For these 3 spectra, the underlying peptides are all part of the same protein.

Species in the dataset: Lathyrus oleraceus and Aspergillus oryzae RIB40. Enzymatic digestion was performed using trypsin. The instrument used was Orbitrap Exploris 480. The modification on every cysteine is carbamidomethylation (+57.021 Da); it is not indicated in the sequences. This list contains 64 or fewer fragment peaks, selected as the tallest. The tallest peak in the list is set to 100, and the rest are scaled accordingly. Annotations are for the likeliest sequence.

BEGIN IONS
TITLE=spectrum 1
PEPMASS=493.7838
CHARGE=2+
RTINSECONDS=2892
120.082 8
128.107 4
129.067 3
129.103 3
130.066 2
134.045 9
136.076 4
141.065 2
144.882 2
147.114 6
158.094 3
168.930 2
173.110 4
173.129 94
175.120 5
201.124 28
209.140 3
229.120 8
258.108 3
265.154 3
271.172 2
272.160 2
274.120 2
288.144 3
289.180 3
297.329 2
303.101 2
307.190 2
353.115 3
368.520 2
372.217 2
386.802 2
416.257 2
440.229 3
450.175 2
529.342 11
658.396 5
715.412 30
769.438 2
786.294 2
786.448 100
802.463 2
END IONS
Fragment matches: 175.12: y1+, 416.26: y3+, 529.34: y4+, 658.40: y5+, 715.41: y6+, 786.45: y7+, 201.12: b2+, 272.16: b3+, 158.09: y1-NH3+, 271.17: y2-NH3+, 173.13: a2+, 129.07: internal AG, 258.11: internal AGE
Ranked matches:
- SIAGELQLR 99%

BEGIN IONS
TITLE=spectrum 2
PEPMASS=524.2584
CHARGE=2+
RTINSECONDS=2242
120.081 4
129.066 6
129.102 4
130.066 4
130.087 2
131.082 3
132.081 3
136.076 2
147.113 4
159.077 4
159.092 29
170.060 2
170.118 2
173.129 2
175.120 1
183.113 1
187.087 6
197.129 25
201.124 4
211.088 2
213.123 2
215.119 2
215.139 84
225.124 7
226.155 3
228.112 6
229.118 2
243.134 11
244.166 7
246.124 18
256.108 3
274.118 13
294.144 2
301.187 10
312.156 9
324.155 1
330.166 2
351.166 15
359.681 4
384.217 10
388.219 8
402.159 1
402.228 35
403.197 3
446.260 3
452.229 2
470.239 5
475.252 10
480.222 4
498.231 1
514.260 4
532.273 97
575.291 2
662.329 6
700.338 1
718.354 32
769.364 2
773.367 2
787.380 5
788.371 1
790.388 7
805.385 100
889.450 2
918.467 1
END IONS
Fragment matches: 147.11: y1+, 244.17: y2+, 301.19: y3+, 388.22: y4+, 475.25: y5+, 532.27: y6+, 718.35: y7+, 359.68: y7++, 805.39: y8+, 403.20: y8++, 918.47: y9+, 243.13: b2+, 330.17: b3+, 129.10: y1-H2O+, 130.09: y1-NH3+, 226.16: y2-H2O+, 514.26: y6-H2O+, 700.34: y7-H2O+, 351.17: y7-NH3++, 787.38: y8-H2O+, 225.12: b2-H2O+, 312.16: b3-H2O+, 498.23: b4-H2O+, 215.14: a2+, 173.13: internal IS-CO, 183.11: internal IS-H2O, 201.12: internal IS, 246.12: internal SW-CO, 256.11: internal SW-H2O, 274.12: internal SW, 159.09: immonium W
Ranked matches:
- EISWGSSGPK 99%

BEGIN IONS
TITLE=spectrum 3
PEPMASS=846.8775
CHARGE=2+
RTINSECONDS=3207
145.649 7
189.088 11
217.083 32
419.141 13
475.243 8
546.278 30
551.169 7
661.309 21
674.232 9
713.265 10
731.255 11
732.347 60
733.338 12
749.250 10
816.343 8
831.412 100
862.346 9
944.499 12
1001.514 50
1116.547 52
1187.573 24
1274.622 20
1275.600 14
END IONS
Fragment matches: 475.24: y3+, 546.28: y4+, 661.31: y5+, 732.35: y6+, 831.41: y7+, 944.50: y8+, 1001.51: y9+, 1116.55: y10+, 1187.57: y11+, 1274.62: y12+, 217.08: b2+, 419.14: b4+, 749.25: b8+, 862.35: b9+, 674.23: b7-H2O+, 731.26: b8-H2O+, 189.09: a2+
Ranked matches:
- TDSDSADGIVADAWNR 99%

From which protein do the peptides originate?
Beta-hexosaminidase (AO090005000639, Q2URY6, Aspergillus oryzae).

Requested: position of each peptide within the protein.
EISWGSSGPK (29-38), SIAGELQLR (39-47), TDSDSADGIVADAWNR (48-63).

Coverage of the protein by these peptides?
35 of 600 residues (6%).